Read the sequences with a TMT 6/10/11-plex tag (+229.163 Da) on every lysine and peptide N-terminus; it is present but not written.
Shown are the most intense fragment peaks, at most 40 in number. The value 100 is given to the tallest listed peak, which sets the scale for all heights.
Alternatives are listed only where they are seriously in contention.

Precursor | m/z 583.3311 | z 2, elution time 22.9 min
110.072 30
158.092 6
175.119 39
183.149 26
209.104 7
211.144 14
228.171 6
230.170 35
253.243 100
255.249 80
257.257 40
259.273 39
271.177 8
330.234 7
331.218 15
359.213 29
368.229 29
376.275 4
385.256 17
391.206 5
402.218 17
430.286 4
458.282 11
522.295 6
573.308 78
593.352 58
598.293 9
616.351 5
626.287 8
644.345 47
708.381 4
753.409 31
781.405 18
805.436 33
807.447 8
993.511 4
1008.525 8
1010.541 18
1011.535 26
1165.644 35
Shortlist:
* EVDAHPIR [0.99]
PTMs: only the fixed ones
Molecular formula: C48[13C]4H85N14[15N]O15
Theoretical neutral mass: 1164.6454 Da
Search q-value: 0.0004
Measured neutral mass: 1164.648 Da
Ion assignments:
175.119 y1
385.256 y3
593.352 y5
708.381 y6
807.447 y7
359.213 b1
458.282 b2
573.308 b3
644.345 b4
781.405 b5
391.206 b5²⁺
158.092 y1-NH3
271.177 y2-NH3
368.229 y3-NH3
331.218 a1
430.286 a2
616.351 a4
753.409 a5
183.149 int PI-CO
209.104 int AH
211.144 int PI
110.072 imm. H
230.170 cleaved tag

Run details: Sample source (organism): Lathyrus oleraceus subsp. oleraceus. Yellow pea seeds were treated with radio frequency processing and the protein isolate was analysed by TMT-labelled global proteomics. Runs are fractions of two TMT plexes; the mixed conditions are labelled within each run. Sample conditions: material: seed protein isolate. Enzyme used for proteolysis: trypsin. MS/MS acquired on Q Exactive.